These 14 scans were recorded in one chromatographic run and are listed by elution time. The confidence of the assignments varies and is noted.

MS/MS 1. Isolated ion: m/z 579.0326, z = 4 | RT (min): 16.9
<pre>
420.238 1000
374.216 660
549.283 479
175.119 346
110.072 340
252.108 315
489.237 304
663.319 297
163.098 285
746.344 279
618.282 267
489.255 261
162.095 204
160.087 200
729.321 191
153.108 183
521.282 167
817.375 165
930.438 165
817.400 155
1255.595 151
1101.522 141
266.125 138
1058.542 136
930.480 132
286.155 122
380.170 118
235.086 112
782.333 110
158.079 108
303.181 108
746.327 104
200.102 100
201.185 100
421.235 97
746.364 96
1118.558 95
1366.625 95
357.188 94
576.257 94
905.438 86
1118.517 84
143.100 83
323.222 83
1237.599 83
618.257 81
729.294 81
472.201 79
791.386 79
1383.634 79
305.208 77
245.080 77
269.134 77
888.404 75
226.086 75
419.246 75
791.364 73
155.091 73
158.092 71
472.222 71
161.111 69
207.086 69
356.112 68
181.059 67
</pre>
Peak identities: 175.119 y(1) +R, 303.181 y(2) +Q, 374.216 y(3) +A, 489.237 y(4) +D, 618.282 y(5) +E, 746.344 y(6) +Q, 817.375 y(7) +A, 930.480 y(8) +L, 1058.542 y(9) +Q, 420.238 b(1) +[iTRAQ8plex]-D, 549.283 b(2) +E, 663.319 b(3) +N, 791.386 b(4) +Q, 905.438 b(5) +N, 1118.558 b(7) +VN, 1255.595 b(8) +H, 1383.634 b(9) +Q, 158.092 y(1)-NH3, 286.155 y(2)-NH3, 357.188 y(3)-NH3, 472.222 y(4)-NH3, 729.321 y(6)-NH3, 888.404 b(5)-NH3, 1101.522 b(7)-NH3, 1237.599 b(8)-H2O, 1366.625 b(9)-NH3, 521.282 a(2), 200.102 int. AQ, 252.108 int. NH, 266.125 int. HQ, 380.170 int. NHQ, 110.072 imm. H
Possible sequences:
1. [iTRAQ8plex]-DENQNVNHQLAQEDAQR [99%]

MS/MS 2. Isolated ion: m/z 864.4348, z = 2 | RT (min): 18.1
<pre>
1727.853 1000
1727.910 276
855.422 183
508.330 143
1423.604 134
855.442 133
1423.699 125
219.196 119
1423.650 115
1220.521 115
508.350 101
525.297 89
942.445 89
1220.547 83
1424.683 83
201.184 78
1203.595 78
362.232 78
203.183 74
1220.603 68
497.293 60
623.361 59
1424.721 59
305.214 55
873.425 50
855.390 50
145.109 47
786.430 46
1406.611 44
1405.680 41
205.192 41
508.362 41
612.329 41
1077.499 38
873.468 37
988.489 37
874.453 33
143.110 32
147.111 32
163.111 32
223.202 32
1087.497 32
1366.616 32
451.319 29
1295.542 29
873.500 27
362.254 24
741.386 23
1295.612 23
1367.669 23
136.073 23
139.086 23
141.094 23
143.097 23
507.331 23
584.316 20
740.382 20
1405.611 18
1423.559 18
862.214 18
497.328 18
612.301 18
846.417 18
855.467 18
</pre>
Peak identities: 451.319 y(1) +K[iTRAQ8plex], 508.330 y(2) +G, 623.361 y(3) +D, 786.430 y(4) +Y, 873.468 y(5) +S, 988.489 y(6) +D, 1203.595 y(8) +SQ, 1366.616 y(9) +Y, 362.232 b(1) +[iTRAQ8plex]-G, 525.297 b(2) +Y, 612.329 b(3) +S, 740.382 b(4) +Q, 855.422 b(5) +D, 942.445 b(6) +S, 1220.547 b(8) +YD, 1087.497 b(7)-H2O, 497.293 a(2), 855.442 precursor-H2O^2+, 136.073 imm. Y, 305.214 intact tag
Possible sequences:
1. [iTRAQ8plex]-GYSQDSYDGK[iTRAQ8plex] [99%]

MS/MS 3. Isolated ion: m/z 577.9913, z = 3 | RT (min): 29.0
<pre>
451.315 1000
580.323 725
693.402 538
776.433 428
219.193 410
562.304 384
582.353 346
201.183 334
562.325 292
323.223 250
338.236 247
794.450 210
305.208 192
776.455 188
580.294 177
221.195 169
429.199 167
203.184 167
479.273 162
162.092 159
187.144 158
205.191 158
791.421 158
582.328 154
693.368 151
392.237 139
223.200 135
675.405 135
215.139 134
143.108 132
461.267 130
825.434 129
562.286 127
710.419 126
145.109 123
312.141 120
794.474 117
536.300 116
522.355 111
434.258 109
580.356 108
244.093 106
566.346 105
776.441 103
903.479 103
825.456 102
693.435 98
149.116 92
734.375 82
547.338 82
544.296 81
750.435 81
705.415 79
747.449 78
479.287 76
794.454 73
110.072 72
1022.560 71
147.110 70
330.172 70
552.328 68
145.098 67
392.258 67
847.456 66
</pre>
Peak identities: 451.315 y(1) +K[iTRAQ8plex], 582.353 y(2) +M, 710.419 y(3) +Q, 825.434 y(4) +D, 392.237 b(1) +[iTRAQ8plex]-S, 479.273 b(2) +S, 580.323 b(3) +T, 693.402 b(4) +I, 794.454 b(5) +T, 1022.560 b(7) +LD, 461.267 b(2)-H2O, 562.304 b(3)-H2O, 776.441 b(5)-H2O, 552.328 a(3), 305.208 intact tag
Possible sequences:
1. [iTRAQ8plex]-SSTITLDQMK[iTRAQ8plex] [99%]

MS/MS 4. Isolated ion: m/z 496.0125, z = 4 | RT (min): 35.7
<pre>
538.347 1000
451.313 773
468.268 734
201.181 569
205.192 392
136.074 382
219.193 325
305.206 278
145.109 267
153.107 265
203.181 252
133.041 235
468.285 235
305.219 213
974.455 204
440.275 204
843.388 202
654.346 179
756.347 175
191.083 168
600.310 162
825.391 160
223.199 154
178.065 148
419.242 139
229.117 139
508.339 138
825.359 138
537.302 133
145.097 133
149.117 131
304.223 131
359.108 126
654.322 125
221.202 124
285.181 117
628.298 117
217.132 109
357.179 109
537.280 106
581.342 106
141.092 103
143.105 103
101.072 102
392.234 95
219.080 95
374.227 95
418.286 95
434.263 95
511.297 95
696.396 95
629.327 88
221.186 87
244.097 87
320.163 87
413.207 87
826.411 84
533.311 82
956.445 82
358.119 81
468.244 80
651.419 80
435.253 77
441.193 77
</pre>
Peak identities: 451.313 y(1) +K[iTRAQ8plex], 538.347 y(2) +S, 651.419 y(3) +L, 468.268 b(1) +[iTRAQ8plex]-Y, 628.298 b(2) +C[Carbamidomethyl], 756.347 b(3) +Q, 843.388 b(4) +S, 825.391 b(4)-H2O, 440.275 a(1), 600.310 a(2), 133.041 imm. C(cam), 136.074 imm. Y
Possible sequences:
1. [iTRAQ8plex]-YC[Carbamidomethyl]QSMLDQLSK[iTRAQ8plex] [99%]

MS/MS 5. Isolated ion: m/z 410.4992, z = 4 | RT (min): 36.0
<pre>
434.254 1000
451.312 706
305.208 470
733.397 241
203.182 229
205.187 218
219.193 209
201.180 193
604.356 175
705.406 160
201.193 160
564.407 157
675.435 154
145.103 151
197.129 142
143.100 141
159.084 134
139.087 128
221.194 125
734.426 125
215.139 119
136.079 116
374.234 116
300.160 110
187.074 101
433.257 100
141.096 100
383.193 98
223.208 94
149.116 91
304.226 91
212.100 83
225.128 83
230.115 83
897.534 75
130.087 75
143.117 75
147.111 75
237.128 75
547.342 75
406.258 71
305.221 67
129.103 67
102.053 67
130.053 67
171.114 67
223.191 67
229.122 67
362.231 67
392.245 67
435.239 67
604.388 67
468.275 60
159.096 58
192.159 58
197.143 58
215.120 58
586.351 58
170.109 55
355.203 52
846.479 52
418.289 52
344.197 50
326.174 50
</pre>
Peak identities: 451.312 y(1) +K[iTRAQ8plex], 564.407 y(2) +L, 434.254 b(1) +[iTRAQ8plex]-E, 547.342 b(2) +I, 604.356 b(3) +G, 733.397 b(4) +E, 846.479 b(5) +L, 675.435 y(3)-NH3, 586.351 b(3)-H2O, 406.258 a(1), 705.406 a(4), 102.053 imm. E, 305.208 intact tag
Possible sequences:
1. [iTRAQ8plex]-EIGELTQLK[iTRAQ8plex] [99%]

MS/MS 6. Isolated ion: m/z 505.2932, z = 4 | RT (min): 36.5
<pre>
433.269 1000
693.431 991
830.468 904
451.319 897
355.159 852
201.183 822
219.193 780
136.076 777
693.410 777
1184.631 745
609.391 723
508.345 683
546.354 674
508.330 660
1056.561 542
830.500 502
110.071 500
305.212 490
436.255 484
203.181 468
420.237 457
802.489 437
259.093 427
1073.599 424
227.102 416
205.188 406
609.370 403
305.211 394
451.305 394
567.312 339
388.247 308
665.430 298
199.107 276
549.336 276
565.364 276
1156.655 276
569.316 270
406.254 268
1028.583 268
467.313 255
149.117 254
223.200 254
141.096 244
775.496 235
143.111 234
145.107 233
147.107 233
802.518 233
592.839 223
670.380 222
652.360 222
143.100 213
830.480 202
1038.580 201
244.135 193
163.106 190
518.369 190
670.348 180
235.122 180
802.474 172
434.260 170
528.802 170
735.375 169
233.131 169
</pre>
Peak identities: 451.319 y(1) +K[iTRAQ8plex], 565.364 y(2) +N, 775.496 y(4) +PL, 388.247 y(4)^2+, 406.254 b(1) +[iTRAQ8plex]-T, 569.316 b(2) +Y, 670.380 b(3) +T, 652.360 b(3)-H2O, 136.076 imm. Y, 305.212 intact tag
Possible sequences:
1. [iTRAQ8plex]-TYTIANQFPLNK[iTRAQ8plex] [90%]

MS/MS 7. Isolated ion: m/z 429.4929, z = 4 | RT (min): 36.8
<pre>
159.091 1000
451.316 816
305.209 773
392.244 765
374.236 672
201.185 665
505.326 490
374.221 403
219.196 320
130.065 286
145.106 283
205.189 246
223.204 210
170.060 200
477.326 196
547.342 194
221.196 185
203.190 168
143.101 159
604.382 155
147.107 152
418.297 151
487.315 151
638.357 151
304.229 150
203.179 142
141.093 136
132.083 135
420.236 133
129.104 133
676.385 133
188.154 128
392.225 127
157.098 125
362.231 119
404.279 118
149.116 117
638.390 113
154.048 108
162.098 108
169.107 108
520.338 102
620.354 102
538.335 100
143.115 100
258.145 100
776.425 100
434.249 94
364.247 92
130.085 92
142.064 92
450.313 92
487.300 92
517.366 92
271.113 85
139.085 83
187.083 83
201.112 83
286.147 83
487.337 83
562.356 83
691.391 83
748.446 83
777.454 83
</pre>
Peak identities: 451.316 y(1) +K[iTRAQ8plex], 418.297 b(1) +[iTRAQ8plex]-L, 547.342 b(2) +E, 676.385 b(3) +E, 505.326 y(2)-NH3, 562.356 y(3)-NH3
Possible sequences:
1. [iTRAQ8plex]-LEELTMDGAK[iTRAQ8plex] [55%]
2. [iTRAQ8plex]-SLNGPVDFEK[iTRAQ8plex] with an M+1 precursor [5%]
More than one peptide fits the precursor and some of the fragments.

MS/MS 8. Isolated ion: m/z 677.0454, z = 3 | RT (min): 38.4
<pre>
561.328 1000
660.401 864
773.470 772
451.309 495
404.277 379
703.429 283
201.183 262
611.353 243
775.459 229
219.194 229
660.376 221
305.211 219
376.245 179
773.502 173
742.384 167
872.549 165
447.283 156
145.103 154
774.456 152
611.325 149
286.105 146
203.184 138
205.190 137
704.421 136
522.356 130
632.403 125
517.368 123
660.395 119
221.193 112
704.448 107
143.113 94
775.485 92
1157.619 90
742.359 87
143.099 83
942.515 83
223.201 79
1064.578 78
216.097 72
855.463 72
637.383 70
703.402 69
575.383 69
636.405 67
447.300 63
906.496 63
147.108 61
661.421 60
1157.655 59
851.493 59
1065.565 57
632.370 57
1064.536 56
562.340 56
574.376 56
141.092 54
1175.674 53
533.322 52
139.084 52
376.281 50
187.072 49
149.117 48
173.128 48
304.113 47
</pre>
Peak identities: 522.356 y(2) +AK[iTRAQ8plex], 636.405 y(3) +N, 851.493 y(5) +SQ, 404.277 b(1) +[iTRAQ8plex]-V, 517.368 b(2) +L, 574.376 b(3) +G, 703.429 b(4) +E, 1065.565 b(8), 1175.674 y(9)-CH4SO, 611.325 y(9)-H2O^2+, 376.281 a(1)
Possible sequences:
1. [iTRAQ8plex]-VLGESM[Oxidation]AGISQNAK[iTRAQ8plex] [90%]

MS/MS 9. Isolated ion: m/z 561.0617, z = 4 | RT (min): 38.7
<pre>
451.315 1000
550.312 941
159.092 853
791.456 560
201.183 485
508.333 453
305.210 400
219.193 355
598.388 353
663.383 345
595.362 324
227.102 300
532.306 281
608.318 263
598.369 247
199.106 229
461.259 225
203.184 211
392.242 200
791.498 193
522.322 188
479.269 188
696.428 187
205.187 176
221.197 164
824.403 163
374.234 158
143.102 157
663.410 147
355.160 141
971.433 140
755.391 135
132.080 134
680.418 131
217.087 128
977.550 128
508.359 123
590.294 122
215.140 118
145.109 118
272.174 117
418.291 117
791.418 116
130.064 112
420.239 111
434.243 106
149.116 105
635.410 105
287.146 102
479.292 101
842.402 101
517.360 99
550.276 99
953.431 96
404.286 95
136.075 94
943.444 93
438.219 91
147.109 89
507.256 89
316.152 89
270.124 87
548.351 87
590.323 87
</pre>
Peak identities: 451.315 y(1) +K[iTRAQ8plex], 508.333 y(2) +G, 595.362 y(3) +S, 696.428 y(4) +T, 392.242 b(1) +[iTRAQ8plex]-S, 479.269 b(2) +S, 550.312 b(3) +A, 663.410 b(4) +L, 791.456 b(5) +Q, 977.550 b(6) +W, 461.259 b(2)-H2O, 532.306 b(3)-H2O, 522.322 a(3), 199.106 int. TP, 215.140 int. LT, 227.102 int. PE, 355.160 int. PEQ, 159.092 imm. W, 305.210 intact tag
Possible sequences:
1. [iTRAQ8plex]-SSALQWLTPEQTSGK[iTRAQ8plex] [99%]

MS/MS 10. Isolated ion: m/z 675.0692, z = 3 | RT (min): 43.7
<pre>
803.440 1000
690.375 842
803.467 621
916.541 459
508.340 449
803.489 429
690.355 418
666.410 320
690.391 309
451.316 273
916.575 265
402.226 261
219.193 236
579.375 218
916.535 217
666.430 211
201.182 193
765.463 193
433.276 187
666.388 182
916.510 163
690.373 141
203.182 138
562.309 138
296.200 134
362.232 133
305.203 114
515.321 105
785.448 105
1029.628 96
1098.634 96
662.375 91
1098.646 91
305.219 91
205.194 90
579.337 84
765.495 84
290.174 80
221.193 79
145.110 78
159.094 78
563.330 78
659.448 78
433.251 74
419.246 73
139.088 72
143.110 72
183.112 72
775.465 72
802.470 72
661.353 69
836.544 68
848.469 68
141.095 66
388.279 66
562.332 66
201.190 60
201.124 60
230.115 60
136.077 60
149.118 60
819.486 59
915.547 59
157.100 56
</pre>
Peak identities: 451.316 y(1) +K[iTRAQ8plex], 508.340 y(2) +G, 579.375 y(3) +A, 666.410 y(4) +S, 765.463 y(5) +V, 362.232 b(1) +[iTRAQ8plex]-G, 433.276 b(2) +A, 562.309 b(3) +E, 690.373 b(4) +Q, 803.467 b(5) +L, 916.541 b(6) +L, 1029.628 b(7) +L, 819.486 y(6)-NH3, 785.448 b(5)-H2O, 1098.646 b(8)-H2O, 662.375 a(4), 775.465 a(5), 230.115 int. SAA
Possible sequences:
1. [iTRAQ8plex]-GAEQLLLSAAVSAGK[iTRAQ8plex] [99%]

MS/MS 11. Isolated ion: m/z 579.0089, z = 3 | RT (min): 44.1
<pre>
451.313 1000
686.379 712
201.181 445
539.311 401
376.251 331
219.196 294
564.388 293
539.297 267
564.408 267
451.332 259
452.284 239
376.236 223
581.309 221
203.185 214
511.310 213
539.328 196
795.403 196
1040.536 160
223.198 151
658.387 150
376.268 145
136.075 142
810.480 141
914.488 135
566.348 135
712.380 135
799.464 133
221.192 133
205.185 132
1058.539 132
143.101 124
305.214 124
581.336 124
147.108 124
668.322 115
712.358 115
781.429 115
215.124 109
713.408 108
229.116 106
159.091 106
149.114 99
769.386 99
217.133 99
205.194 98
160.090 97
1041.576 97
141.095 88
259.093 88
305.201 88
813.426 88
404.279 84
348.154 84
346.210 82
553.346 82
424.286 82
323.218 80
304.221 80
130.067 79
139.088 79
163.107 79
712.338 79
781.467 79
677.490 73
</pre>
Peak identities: 451.313 y(1) +K[iTRAQ8plex], 564.408 y(2) +L, 677.490 y(3) +L, 376.251 b(1) +[iTRAQ8plex]-A, 539.311 b(2) +Y, 686.379 b(3) +F, 799.464 b(4) +L, 914.488 b(5) +D, 1058.539 b(7) +GS, 781.467 b(4)-H2O, 1040.536 b(7)-H2O, 511.310 a(2), 658.387 a(3), 136.075 imm. Y, 305.214 intact tag
Possible sequences:
1. [iTRAQ8plex]-AYFLDGSLLK[iTRAQ8plex] [99%]

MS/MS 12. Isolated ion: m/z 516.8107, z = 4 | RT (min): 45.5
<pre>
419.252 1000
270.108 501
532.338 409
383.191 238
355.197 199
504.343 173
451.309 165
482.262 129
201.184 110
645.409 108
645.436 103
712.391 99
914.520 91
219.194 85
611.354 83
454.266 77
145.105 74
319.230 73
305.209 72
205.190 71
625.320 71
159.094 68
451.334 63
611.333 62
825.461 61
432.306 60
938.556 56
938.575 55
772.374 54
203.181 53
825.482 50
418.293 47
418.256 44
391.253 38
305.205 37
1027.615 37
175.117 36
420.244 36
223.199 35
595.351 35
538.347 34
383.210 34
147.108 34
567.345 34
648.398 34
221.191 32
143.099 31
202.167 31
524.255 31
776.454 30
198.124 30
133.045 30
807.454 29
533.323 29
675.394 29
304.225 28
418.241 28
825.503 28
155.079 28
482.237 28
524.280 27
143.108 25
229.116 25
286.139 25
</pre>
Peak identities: 451.309 y(1) +K[iTRAQ8plex], 611.354 y(2) +C[Carbamidomethyl], 712.391 y(3) +T, 825.482 y(4) +L, 938.556 y(5) +I, 419.252 b(1) +[iTRAQ8plex]-N, 532.338 b(2) +I, 645.436 b(3) +L, 914.520 b(6) +PGD, 1027.615 b(7) +L, 567.345 y(7)-NH3^2+, 391.253 a(1), 504.343 a(2), 155.079 int. PG, 229.116 int. DL, 270.108 int. PGD, 286.139 int. GDL, 383.191 int. LPGD, 482.262 int. PGDLV, 305.209 intact tag
Possible sequences:
1. [iTRAQ8plex]-NILPGDLVILTC[Carbamidomethyl]K[iTRAQ8plex] [99%]

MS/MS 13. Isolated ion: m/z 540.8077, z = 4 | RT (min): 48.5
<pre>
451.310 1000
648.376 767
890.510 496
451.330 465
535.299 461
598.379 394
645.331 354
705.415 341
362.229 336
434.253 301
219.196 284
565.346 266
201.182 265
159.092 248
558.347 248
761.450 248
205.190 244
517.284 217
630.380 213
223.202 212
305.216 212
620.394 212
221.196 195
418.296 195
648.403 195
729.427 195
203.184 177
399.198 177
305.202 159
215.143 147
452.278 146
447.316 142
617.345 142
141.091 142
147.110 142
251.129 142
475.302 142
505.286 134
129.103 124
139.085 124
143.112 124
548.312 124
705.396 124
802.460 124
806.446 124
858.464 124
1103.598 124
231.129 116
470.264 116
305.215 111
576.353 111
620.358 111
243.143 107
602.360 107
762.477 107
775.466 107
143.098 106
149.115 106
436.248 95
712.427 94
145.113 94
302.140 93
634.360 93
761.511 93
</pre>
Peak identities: 451.310 y(1) +K[iTRAQ8plex], 712.427 y(3) +FN, 362.229 b(1) +[iTRAQ8plex]-G, 705.415 b(4) +ITE, 802.460 b(5) +P, 1103.598 b(8) +PFG, 558.347 b(3)-H2O, 447.316 a(2)
Possible sequences:
1. [iTRAQ8plex]-GITEPPFGVFVFNK[iTRAQ8plex] [90%]

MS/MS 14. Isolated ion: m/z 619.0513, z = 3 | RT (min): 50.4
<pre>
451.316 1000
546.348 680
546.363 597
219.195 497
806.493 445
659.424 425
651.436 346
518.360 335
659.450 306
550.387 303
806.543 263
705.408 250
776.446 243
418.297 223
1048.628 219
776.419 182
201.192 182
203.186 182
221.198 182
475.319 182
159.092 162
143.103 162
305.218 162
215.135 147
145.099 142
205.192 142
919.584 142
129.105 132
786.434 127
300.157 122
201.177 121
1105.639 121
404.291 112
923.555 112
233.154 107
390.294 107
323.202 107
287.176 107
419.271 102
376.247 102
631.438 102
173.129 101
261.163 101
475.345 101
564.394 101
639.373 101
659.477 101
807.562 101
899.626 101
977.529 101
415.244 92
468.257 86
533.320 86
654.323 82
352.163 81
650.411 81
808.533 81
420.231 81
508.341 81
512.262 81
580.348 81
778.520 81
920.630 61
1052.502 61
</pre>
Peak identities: 451.316 y(1) +K[iTRAQ8plex], 550.387 y(2) +V, 651.436 y(3) +T, 418.297 b(1) +[iTRAQ8plex]-L, 475.319 b(2) +G, 546.348 b(3) +A, 659.450 b(4) +I, 806.493 b(5) +F, 919.584 b(6) +L, 1048.628 b(7) +E, 1105.639 b(8) +G, 390.294 a(1), 518.360 a(3), 631.438 a(4)
Possible sequences:
1. [iTRAQ8plex]-LGAIFLEGVTVK[iTRAQ8plex] [99%]

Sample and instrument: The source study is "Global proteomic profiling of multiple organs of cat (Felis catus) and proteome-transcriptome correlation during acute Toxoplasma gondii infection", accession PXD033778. Sample organism: Felis catus. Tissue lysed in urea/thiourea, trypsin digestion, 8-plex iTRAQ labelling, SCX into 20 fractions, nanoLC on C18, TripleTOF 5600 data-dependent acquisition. The sample: time: 7 days post-infection. Proteins were digested with trypsin. What were the spectra measured on? TripleTOF 5600.